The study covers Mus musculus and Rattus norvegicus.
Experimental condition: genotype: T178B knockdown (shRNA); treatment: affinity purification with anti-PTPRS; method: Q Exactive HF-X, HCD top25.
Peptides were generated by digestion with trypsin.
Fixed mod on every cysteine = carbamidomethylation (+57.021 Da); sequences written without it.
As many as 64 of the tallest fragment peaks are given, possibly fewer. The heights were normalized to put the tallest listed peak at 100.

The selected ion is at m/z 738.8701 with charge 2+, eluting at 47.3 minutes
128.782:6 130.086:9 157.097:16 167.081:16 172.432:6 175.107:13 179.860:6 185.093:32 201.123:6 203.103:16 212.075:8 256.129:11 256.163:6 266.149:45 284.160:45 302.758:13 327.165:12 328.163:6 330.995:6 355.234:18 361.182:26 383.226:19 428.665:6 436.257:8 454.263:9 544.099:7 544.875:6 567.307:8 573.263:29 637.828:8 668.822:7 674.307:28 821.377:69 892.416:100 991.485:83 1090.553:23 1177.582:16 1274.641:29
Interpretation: TTPSVVAFTPDGER
Estimated probability: 99%
Modified residues: none
Elemental formula: C64H101N17O23
Intensity explained: 77%
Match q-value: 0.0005
Protein: Stress-70 protein, mitochondrial (Hspa9, P48721)
Position in protein: 86-99
Organism: Rattus norvegicus
Neutral mass: 1475.726 Da
Residues whose order the peaks leave open: P10-D11, G12-R14
Annotation:
361.182,y3 +GER
573.263,y5 +PD
674.307,y6 +T
821.377,y7 +F
892.416,y8 +A
991.485,y9 +V
1090.553,y10 +V
1177.582,y11 +S
1274.641,y12 +P
637.828,y12++
203.103,b2 +TT
185.093,b2-H2O
567.307,b6-H2O
175.107,a2
266.149,internal-PSV-H2O
284.160,internal-PSV
383.226,internal-PSVV
454.263,internal-PSVVA